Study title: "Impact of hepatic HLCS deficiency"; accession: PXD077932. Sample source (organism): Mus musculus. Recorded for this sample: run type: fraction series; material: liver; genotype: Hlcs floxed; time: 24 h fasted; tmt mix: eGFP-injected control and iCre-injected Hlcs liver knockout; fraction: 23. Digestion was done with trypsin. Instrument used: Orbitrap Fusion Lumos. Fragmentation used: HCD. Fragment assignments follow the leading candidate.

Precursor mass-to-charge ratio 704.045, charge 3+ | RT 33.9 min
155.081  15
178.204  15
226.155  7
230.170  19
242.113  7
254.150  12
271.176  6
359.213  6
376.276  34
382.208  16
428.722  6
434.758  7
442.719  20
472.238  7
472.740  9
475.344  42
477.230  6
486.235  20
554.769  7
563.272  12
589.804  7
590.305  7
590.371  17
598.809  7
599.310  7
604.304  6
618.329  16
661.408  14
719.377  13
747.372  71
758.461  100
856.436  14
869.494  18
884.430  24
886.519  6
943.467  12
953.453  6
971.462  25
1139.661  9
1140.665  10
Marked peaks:
- internal PG, 155.081
- intact tag, 230.170
- internal SPG, 242.113
- internal PGV, 254.150
- b1, 359.213
- y1, 376.276
- internal PGVQ, 382.208
- y6-H2O^2, 434.758
- b6^2, 442.719
- y2, 475.344
- b7-H2O^2, 477.230
- b7^2, 486.235
- b9^2, 563.272
- y3, 590.371
- b4, 618.329
- y4, 661.408
- a5, 719.377
- b5, 747.372
- y5, 758.461
- a6, 856.436
- y6-NH3, 869.494
- b6, 884.430
- y6, 886.519
- a7, 943.467
- b7-H2O, 953.453
- b7, 971.462
- y9, 1139.661
- y9 M+1, 1140.665
Sequence: (+229.16)-ETGTEHSPGVQPADVK(+229.16)
Posterior probability: 0.99
Other contenders: n/a
PTMs: a TMT 6/10/11-plex tag on the N-terminus and a TMT 6/10/11-plex tag on K16
Chemical formula: C85[13C]8H150N22[15N]2O31
Protein match: Mth938 domain-containing protein (Aamdc, Q8R0P4)
Residues: 40-55
Neutral mass: 2109.113 Da
Stretches of unproven order: T2-T4, P8-G9